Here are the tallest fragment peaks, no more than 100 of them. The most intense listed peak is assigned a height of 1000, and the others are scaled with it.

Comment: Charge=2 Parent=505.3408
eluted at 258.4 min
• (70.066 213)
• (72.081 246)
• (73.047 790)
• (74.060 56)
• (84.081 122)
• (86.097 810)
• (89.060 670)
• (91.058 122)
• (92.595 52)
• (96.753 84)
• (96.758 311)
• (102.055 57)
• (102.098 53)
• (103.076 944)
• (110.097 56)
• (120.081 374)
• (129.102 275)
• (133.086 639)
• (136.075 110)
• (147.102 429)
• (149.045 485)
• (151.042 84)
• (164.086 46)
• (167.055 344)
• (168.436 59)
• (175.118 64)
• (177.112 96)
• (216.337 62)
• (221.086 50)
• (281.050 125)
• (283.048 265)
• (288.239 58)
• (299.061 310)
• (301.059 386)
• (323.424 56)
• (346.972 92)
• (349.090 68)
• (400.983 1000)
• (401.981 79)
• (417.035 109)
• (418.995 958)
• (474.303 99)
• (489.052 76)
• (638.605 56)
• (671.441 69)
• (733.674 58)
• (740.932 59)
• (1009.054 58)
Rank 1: KPILIALNK
ID confidence: 60%
Neutral mass: 1008.667 Da
Fragment matches:
671.441	y6
129.102	y1-H2O
70.066	P immonium
84.081	K-NH3 immonium
86.097	L/I immonium

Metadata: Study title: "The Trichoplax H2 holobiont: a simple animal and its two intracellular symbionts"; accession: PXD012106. The analysed material came from Trichoplax sp. H2. Conditions of this sample: material: whole animals. The proteins had been digested by trypsin. MS instrument: Q Exactive | fragmentation: HCD.